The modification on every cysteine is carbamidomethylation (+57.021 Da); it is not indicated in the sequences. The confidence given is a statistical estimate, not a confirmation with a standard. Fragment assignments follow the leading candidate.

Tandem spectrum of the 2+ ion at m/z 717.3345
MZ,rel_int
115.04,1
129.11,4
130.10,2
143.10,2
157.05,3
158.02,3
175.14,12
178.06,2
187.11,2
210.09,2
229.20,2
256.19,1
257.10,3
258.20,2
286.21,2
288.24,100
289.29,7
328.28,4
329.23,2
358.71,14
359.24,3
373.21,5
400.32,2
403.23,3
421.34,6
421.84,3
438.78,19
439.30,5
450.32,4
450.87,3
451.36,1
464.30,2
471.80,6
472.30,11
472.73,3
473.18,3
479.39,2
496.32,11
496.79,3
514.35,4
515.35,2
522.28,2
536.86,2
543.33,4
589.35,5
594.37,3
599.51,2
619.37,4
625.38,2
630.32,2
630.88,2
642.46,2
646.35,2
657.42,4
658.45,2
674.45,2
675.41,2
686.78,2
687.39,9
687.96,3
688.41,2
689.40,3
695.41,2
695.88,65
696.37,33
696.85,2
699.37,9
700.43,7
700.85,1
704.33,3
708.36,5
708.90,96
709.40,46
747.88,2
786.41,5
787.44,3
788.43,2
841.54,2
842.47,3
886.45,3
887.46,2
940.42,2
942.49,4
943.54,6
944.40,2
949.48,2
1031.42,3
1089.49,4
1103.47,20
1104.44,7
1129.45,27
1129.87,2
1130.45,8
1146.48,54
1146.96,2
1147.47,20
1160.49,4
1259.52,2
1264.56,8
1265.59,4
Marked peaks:
| m/z | ion |
|---|---|
| 175.14 | y1 |
| 288.24 | y2 |
| 403.23 | y3 |
| 619.37 | y5 |
| 438.78 | y7(2+) |
| 496.32 | y8(2+) |
| 589.35 | y10(2+) |
| 257.10 | b2 |
| 328.28 | b3 |
| 1031.42 | b9 |
| 1146.48 | b10 |
| 157.05 | y1-H2O |
| 514.35 | y4-H2O |
| 1089.49 | y9-NH3 |
| 1160.49 | y10-NH3 |
| 1129.45 | b10-NH3 |
| 708.36 | precursor-H2O(2+) |
Shortlist: {"(carb)-NVADDTRSEDLR": "more likely than not"}
Observed mass: 1432.654 Da

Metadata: The biological material was derived from Homo sapiens. Peptides were generated by digestion with trypsin. MS/MS on Orbitrap Fusion Lumos, fragmentation by HCD. Low-resolution MS/MS; allow 0.5 m/z on fragment masses.